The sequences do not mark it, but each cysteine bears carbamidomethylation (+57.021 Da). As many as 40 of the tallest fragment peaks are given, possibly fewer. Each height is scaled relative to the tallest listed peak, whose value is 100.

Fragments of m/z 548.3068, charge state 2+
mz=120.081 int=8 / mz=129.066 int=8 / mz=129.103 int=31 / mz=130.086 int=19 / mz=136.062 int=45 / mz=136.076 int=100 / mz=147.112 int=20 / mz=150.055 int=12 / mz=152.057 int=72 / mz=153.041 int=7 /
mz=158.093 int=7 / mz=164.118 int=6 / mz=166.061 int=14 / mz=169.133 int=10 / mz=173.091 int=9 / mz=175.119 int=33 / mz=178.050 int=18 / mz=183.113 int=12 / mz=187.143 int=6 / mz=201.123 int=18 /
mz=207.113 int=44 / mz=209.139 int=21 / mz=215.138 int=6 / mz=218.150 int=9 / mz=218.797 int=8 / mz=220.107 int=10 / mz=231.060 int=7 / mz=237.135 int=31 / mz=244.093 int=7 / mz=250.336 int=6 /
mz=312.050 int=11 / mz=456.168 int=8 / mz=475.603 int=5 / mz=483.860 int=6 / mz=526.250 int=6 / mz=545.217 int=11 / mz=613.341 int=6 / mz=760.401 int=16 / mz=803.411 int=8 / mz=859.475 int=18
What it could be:
#1 VHVFSHTLR - 0.98
Elemental formula: C50H78N16O12 | Calculated monoisotopic mass: 1094.5985 Da | Explained intensity: 20% | Protein: Glutathione/L-cysteine transport system ATP-binding/permease protein CydC (cydC, B4EV86) | Location: 423-431 | Protein's organism: Proteus mirabilis | Precursor neutral mass: 1094.599 Da
Ions assigned: imm F at 120.081; y1-NH3 at 158.093; y1 at 175.119; a2 at 209.139; b2 at 237.135; y5 at 613.341; y6 at 760.401; y7 at 859.475

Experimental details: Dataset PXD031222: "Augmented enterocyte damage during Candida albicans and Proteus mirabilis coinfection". Species in the dataset: Candida albicans and Proteus mirabilis HI4320. Recorded for this sample: strain: HI4320; medium: KBM cell culture medium; treatment: none (unconditioned medium); time: 5 h. The protein sample was treated with trypsin for digestion. Instrument | Q Exactive HF.